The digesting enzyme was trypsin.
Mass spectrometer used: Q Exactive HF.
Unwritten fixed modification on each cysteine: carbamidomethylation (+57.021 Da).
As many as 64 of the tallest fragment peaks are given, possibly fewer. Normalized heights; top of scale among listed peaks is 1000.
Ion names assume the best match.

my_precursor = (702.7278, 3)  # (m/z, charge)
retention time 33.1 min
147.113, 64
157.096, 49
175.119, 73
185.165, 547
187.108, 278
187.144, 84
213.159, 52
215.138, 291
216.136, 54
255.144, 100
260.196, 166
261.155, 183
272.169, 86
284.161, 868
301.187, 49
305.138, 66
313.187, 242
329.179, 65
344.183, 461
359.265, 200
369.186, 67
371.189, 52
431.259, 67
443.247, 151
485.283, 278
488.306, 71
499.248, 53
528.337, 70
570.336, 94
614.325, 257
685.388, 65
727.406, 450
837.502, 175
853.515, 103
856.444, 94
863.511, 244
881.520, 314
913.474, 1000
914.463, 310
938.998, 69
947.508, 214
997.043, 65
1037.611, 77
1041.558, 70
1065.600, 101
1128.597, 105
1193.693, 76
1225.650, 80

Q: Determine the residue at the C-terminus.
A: R, that is, arginine.

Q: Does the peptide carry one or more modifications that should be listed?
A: No.

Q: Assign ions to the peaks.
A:
- y1+ +R, 175.119
- y2+ +P, 272.169
- y4+ +VN, 485.283
- y5+ +E, 614.325
- y6+ +L, 727.406
- y7+ +E, 856.444
- y8+ +G, 913.474
- y9+ +K, 1041.558
- y10+ +S, 1128.597
- y11+ +P, 1225.650
- y17++, 947.508
- y18++ +V, 997.043
- b2+ +IV, 213.159
- b5+ +NSR, 570.336
- b8+ +PLT, 881.520
- b10+ +PS, 1065.600
- b11+ +K, 1193.693
- y2-NH3+, 255.144
- y3-NH3+, 369.186
- y17-NH3++, 938.998
- b8-H2O+, 863.511
- a2+, 185.165
- a10+, 1037.611
- internal LT-CO, 187.144
- internal LT, 215.138
- internal SK, 216.136
- internal PSK, 313.187
- internal PSKGE, 499.248

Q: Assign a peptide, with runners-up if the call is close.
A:
#1 IVNSRPLTPSKGELEVNPR, 99%

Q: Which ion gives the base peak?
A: The identity of the m/z 913.474 peak is y8+: the last 8 residues (GELEVNPR), charge 1+.

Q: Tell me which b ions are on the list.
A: b2, b5, b8, b10 and b11.

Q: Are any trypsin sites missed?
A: It contains 1, located after K11.